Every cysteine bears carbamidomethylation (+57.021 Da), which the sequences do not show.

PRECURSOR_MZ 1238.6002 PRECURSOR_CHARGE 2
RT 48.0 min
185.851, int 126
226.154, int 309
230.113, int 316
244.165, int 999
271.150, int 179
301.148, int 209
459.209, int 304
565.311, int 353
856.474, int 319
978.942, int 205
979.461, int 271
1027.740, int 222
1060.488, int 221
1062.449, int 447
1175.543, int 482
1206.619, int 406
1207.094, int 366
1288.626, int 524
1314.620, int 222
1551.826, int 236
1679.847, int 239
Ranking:
1) TGAAFADYGAHIIHGAANAM(ox)YLPK (prob. 90%)
PTMs: oxidation on M20 | Chemical formula: C112H166N30O32S | Precursor error: -5.9 ppm | Explained intensity: 60% | Protein match: Alcohol dehydrogenase, iron-dependent (HMP0721_2053, E6MJ68) | Species: Pseudoramibacter alactolyticus | Stretches of unproven order: T1-A3, F5-Y8, G9-A10, H14-M20, P23-K24
Peaks accounted for:
y2+	244.17
b13+	1288.63
b12+	1175.54
b11+	1062.45
b3+	230.11
y2-H2O+	226.15
y16+	1679.85
y14+	1551.83
b21++	1060.49
b4+	301.15
b20++	978.94

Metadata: The study's record names Anaerostipes caccae and Pseudoramibacter alactolyticus. Experimental condition: material: cells; time: mid-exponential phase. Protein digestion was performed with trypsin. Fragmentation: HCD; instrument: Q Exactive.